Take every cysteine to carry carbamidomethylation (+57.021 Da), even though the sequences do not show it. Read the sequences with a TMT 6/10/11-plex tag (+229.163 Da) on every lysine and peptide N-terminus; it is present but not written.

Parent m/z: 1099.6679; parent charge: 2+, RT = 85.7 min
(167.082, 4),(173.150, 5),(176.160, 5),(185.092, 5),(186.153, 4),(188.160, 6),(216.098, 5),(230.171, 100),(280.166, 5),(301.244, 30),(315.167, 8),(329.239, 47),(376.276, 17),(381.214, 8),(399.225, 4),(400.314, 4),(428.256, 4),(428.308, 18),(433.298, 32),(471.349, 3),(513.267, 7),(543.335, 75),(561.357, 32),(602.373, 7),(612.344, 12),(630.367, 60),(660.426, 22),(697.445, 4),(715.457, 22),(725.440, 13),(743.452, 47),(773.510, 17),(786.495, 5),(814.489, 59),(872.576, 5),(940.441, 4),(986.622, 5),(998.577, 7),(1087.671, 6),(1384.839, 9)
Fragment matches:
376.28: y(1) +K
433.30: y(2) +G
561.36: y(3) +Q
660.43: y(4) +V
773.51: y(5) +L
872.58: y(6) +V
986.62: y(7) +N
1087.67: y(8) +T
1384.84: y(11) +PSI
329.24: b(1) +V
428.31: b(2) +V
543.34: b(3) +D
630.37: b(4) +S
743.45: b(5) +L
814.49: b(6) +A
998.58: b(8) +PS
725.44: b(5)-H2O
301.24: a(1)
400.31: a(2)
602.37: a(4)
715.46: a(5)
786.50: a(6)
167.08: internal PS-H2O
185.09: internal PS
216.10: internal TN
315.17: internal TNV
399.23: internal PSIT
513.27: internal PSITN
230.17: tag ion
Peptide call: VVDSLAPSITNVLVQGK - 99%
Mods: only the fixed ones
Molecular formula: C93[13C]8H174N22[15N]2O29
Monoisotopic mass: 2197.3088 Da
Intensity explained: 92%
Bond coverage: 15 of 16
Source protein: Phosphorylase b kinase regulatory subunit beta (Phkb, Q7TSH2)
Position in protein: 784-800
Neutral mass: 2197.321 Da
Residues the ladder does not order: P7-S8

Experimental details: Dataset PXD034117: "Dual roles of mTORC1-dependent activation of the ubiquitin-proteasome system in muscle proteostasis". Sample source (organism): Mus musculus. Experimental condition: material: skeletal muscle. Proteins were digested with trypsin. Tandem mass spectra were obtained on Q Exactive HF.